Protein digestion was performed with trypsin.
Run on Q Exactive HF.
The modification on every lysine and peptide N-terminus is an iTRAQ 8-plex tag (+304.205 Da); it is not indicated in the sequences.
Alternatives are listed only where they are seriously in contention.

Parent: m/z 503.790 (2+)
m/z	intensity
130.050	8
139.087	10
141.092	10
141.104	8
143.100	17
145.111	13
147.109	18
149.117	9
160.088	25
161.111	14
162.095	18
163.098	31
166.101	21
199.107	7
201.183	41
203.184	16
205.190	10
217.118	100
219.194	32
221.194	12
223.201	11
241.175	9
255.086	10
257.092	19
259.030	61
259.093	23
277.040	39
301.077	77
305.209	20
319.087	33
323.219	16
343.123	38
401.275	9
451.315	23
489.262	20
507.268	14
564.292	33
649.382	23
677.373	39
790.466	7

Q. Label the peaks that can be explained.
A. 199.107 (y2-H2O), 217.118 (y2), 489.262 (b2-H2O), 507.268 (b2), 564.292 (b3), 649.382 (a4), 677.373 (b4), 790.466 (b5)

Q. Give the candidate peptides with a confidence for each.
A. SDGIIPT
Confidence: strong, 95%
Close rivals: none found